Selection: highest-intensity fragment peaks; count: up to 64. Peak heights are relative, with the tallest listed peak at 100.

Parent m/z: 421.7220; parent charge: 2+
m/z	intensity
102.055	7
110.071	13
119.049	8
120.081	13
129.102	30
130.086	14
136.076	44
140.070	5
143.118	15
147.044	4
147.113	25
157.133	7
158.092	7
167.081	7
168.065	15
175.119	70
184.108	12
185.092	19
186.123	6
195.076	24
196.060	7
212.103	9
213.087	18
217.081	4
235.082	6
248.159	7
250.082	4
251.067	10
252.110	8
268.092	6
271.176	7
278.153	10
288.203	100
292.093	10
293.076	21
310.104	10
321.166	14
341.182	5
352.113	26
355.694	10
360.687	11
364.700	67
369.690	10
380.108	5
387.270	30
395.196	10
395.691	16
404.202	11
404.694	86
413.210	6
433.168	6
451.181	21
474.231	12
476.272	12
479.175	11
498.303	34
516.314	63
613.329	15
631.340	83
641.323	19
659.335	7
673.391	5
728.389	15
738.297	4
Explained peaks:
175.119	y1 +R
288.203	y2 +L
387.270	y3 +V
516.314	y4 +E
631.340	y5 +D
728.389	y6 +P
364.700	y6²⁺
212.103	b2 +NP
158.092	y1-NH3
271.176	y2-NH3
498.303	y4-H2O
613.329	y5-H2O
355.694	y6-H2O²⁺
195.076	b2-NH3
310.104	b3-NH3
184.108	a2
413.210	precursor-NH3²⁺
185.092	PD-CO internal
213.087	PD internal
102.055	E immonium
Best hit: NPDEVLR, firm
PTMs: none | Monoisotopic mass: 841.4294 Da | Mass error: +0.1 ppm | Bond coverage: 6 of 6 | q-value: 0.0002 | Observed mass: 841.429 Da

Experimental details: The proteins were cleaved with trypsin. The instrument in this experiment was Q Exactive HF; ions were fragmented by HCD.